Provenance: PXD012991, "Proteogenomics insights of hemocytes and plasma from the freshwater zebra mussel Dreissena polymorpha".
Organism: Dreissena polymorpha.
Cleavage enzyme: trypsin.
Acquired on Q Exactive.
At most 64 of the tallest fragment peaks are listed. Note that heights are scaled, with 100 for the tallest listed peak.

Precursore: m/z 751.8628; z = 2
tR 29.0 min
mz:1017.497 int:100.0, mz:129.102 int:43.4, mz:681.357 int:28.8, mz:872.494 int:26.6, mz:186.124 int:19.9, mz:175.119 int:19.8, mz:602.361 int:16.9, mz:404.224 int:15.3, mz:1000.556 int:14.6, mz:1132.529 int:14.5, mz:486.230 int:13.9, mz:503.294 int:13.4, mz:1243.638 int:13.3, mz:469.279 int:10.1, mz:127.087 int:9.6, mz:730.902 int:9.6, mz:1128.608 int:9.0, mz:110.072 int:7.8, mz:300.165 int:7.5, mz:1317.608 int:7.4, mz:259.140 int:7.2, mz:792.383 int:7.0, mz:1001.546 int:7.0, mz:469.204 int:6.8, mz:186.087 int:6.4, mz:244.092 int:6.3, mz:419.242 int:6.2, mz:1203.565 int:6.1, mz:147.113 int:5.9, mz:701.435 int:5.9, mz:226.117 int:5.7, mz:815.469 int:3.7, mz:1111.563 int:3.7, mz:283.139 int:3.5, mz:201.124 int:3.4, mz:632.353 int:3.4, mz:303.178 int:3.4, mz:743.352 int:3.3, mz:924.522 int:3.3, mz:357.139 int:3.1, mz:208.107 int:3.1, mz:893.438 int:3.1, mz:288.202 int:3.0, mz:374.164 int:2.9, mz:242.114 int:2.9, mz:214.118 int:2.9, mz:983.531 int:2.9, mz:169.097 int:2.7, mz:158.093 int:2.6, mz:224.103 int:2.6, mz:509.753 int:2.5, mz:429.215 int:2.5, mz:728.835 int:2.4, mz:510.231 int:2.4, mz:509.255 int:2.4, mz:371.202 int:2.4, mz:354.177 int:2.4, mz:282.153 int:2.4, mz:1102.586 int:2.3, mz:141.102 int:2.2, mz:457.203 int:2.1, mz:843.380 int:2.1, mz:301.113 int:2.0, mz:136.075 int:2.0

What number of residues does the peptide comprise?
Residue count: 13.

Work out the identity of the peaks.
175.119 y1, 288.202 y2, 419.242 y3, 632.353 y5, 792.383 y6, 1017.497 y8, 509.255 y8^2, 1132.529 y9, 1203.565 y10, 1317.608 y11, 186.124 b2, 300.165 b3, 371.202 b4, 486.230 b5, 158.093 y1-NH3, 169.097 b2-NH3, 282.153 b3-H2O, 283.139 b3-NH3, 354.177 b4-NH3, 469.204 b5-NH3, 743.352 prec-NH3^2, 186.087 internal-NA, 214.118 internal-NV, 226.117 internal-PQ, 301.113 internal-NAD, 509.753 y8^2 M+1

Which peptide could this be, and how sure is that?
GKNADPQC[Carbamidomethyl]NVMLR
Reliability: 99%

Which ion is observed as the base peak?
The annotation at m/z 1017.497 is y8, which stands for the last 8 residues (PQCNVMLR), charge 1+.